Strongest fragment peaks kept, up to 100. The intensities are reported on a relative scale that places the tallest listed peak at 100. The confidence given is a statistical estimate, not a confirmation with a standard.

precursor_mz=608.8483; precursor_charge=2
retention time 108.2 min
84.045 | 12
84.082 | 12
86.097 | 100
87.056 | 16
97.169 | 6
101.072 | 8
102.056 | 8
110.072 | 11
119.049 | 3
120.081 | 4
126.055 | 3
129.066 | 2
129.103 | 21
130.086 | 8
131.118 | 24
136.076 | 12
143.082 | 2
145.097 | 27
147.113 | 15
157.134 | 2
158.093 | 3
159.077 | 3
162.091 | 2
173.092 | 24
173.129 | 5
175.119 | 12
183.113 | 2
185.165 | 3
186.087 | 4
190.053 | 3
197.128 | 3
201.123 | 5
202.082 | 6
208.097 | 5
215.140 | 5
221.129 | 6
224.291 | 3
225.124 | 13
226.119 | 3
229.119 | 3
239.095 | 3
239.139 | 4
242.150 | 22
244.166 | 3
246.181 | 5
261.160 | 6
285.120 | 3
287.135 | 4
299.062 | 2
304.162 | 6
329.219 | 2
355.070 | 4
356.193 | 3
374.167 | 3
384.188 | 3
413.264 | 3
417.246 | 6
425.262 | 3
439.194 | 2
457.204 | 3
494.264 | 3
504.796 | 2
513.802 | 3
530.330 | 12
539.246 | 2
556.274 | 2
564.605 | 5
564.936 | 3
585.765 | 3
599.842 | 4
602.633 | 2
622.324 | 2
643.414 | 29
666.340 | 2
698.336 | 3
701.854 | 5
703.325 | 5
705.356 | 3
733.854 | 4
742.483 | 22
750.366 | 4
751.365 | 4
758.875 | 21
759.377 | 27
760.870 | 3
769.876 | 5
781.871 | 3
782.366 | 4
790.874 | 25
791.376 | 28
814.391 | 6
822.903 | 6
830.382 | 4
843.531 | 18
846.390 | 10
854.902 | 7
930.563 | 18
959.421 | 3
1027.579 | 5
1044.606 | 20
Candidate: TANSTVILIER (confidence 99%)
Mods: none; Calculated monoisotopic mass: 1215.6823 Da; Explained intensity: 43%; Bonds covered: 9 of 10; Organism: Drosophila melanogaster; Precursor neutral mass: 1215.682 Da
Peak assignments: 175.119 y1 +R | 304.162 y2 +E | 417.246 y3 +I | 530.330 y4 +L | 643.414 y5 +I | 742.483 y6 +V | 843.531 y7 +T | 930.563 y8 +S | 1044.606 y9 +N | 173.092 b2 +TA | 287.135 b3 +N | 374.167 b4 +S | 158.093 y1-NH3 | 413.264 y7-H2O++ | 1027.579 y9-NH3 | 513.802 y9-H2O++ | 457.204 b5-H2O | 556.274 b6-H2O | 145.097 a2 | 599.842 prec-H2O++ | 84.045 imm E-H2O | 86.097 imm L/I | 87.056 imm N | 102.056 imm E
Apparently also in the isolation window: LQNALRDMEEQTM[Oxidation]VK, 3+, precursor 607.97. Ions: 147.113 y1 | 242.150 b2 | 246.181 y2 | 356.193 b3 | 494.264 y4 | 622.324 y5 | 751.365 y6

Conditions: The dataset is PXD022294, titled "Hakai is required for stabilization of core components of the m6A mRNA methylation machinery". Derived from Drosophila melanogaster. Recorded for this sample: strain: S2R+; material: cells; genotype: control knockdown (lacZ dsRNA). The sample was digested using trypsin. Instrument: Q Exactive Plus; fragmentation: HCD.